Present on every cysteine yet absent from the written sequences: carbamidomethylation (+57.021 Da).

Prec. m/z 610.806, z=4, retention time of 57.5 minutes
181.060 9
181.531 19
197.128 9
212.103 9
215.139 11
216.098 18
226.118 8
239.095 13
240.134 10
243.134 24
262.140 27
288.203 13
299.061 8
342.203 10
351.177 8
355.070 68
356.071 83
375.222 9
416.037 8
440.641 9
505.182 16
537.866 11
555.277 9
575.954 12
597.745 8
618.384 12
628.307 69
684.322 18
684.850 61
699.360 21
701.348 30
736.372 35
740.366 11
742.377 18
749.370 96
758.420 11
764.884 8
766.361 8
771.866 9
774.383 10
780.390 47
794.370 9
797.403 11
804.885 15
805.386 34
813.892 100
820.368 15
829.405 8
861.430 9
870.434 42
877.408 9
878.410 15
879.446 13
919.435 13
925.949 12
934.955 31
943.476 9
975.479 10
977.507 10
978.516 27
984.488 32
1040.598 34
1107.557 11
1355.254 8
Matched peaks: 262.14 y2 +DK | 375.22 y3 +I | 870.43 y7 | 628.31 y10²⁺ +NDR | 684.85 y11²⁺ +L | 749.37 y12²⁺ +E | 813.89 y13²⁺ +Q[+0.9840] | 934.96 y15²⁺ +EL | 984.49 y16²⁺ +V | 699.36 y17³⁺ +K | 742.38 y18³⁺ +E | 780.39 y19³⁺ +N | 216.10 b2 +TN | 701.35 b6 | 351.18 b6²⁺ | 943.48 b8 +LQ[+0.9840] | 740.37 y12-H2O²⁺ | 804.89 y13-H2O²⁺ | 805.39 y13-NH3²⁺ | 861.43 y14-H2O²⁺ | 925.95 y15-H2O²⁺ | 975.48 y16-H2O²⁺ | 555.28 b5-NH3 | 684.32 b6-NH3 | 797.40 b7-NH3 | 215.14 internal EL-CO | 243.13 internal EL | 342.20 internal VEL
Possible peptides:
- TNEKVELQ[+0.9840]ELNDRFANYIDK	secure, 99%
Elemental formula: C106H166N28O38
Theoretical neutral mass: 2439.1918 Da
Cleavages seen: 13 of 19
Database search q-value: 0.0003
Source protein: Vimentin (VIM, P08670)
Organism: Homo sapiens
Order not fixed by the main ion series: N11-R13, F14-Y17, D19-K20

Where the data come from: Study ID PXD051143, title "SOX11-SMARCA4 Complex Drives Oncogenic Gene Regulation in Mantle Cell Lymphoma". Sample organism: Homo sapiens. Conditions of this sample: strain: JVM2; material: nuclear protein extract; genotype: BioID2 only (control); treatment: doxycycline 0.1 ug/mL and biotin 50 uM; time: 24 h; extract: streptavidin pull-down of biotinylated proteins. The enzyme used for digestion was trypsin. The mass spectrometer used was Orbitrap Fusion Lumos, with HCD as the fragmentation method.